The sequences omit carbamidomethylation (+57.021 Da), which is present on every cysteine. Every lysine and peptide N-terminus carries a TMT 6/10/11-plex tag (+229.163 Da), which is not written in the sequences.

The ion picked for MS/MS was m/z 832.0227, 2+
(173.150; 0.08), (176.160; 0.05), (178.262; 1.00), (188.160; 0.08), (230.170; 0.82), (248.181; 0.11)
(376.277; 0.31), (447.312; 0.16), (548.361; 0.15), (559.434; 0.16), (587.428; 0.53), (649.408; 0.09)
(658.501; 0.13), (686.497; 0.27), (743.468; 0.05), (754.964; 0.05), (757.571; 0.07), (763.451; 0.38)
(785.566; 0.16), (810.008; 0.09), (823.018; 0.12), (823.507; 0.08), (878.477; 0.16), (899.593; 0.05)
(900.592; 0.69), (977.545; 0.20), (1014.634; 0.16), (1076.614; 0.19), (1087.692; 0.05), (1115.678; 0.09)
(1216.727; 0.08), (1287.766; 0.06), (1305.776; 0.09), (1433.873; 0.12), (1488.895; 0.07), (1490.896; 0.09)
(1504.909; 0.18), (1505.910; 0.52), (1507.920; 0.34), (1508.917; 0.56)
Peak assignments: 376.277 = y_1 +K | 447.312 = y_2 +A | 548.361 = y_3 +T | 649.408 = y_4 +T | 763.451 = y_5 +N | 878.477 = y_6 +D | 977.545 = y_7 +V | 1076.614 = y_8 +V | 587.428 = b_1 +K | 686.497 = b_2 +V | 785.566 = b_3 +V | 900.592 = b_4 +D | 1014.634 = b_5 +N | 1115.678 = b_6 +T | 1216.727 = b_7 +T | 1287.766 = b_8 +A | 559.434 = a_1 | 658.501 = a_2 | 757.571 = a_3 | 1087.692 = a_6 | 823.018 = precursor-18(2+) | 823.507 = precursor-17(2+) | 230.170 = cleaved tag
Top candidate: KVVDNTTAK
Conf.: near certain, 99%
Competing matches: -
Modified residues: only the fixed ones
Formula: C65[13C]12H134N15[15N]3O21
Calculated monoisotopic mass: 1662.0285 Da
Bond coverage: 8 of 8
Stretches of unproven order: none

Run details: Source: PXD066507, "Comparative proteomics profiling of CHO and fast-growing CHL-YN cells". The material is from Cricetulus griseus. Sample conditions: tmt channels: CHO-K1-IgG cells, CHL-YN-IgG cells, lung tissue (triplicates); fraction: 24. Proteolysis was carried out with trypsin. Note that the data were acquired on Orbitrap Fusion Lumos with HCD fragmentation.